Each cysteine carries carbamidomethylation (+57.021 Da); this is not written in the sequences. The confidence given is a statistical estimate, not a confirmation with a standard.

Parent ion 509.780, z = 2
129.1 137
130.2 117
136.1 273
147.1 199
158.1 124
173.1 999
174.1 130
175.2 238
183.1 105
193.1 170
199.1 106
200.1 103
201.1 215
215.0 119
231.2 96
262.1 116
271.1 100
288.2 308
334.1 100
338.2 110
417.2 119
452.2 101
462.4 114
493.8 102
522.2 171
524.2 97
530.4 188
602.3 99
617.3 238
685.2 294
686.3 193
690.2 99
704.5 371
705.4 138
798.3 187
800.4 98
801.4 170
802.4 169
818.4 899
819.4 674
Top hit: SINSSIELR
Certainty: 99%
Modifications: none
Elemental formula: C42H75N13O16
Intensity explained: 53%
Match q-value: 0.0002
Protein's organism: Trichodesmium erythraeum
Neutral mass: 1017.545 Da
Interpreted peaks:
* 173.1 = a2
* 818.4 = y7
* 704.5 = y6
* 288.2 = y2
* 175.2 = y1
* 617.3 = y5
* 201.1 = b2
* 530.4 = y4
* 801.4 = y7-NH3
* 705.4 = y6 isotope
* 158.1 = y1-NH3
* 417.2 = y3
* 183.1 = b2-H2O
* 271.1 = y2-NH3
* 602.3 = b6
* 800.4 = y7-H2O

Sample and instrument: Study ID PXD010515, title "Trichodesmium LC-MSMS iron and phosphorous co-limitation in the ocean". The analysed material came from Trichodesmium erythraeum IMS101. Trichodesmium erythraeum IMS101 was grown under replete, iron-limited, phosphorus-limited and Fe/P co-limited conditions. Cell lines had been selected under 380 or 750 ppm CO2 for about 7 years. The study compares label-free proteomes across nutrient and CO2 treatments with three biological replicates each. Sample conditions: strain: IMS101. The proteins were cleaved with trypsin. Recorded on Orbitrap Fusion. Expect fragment mass errors of up to 0.5 m/z.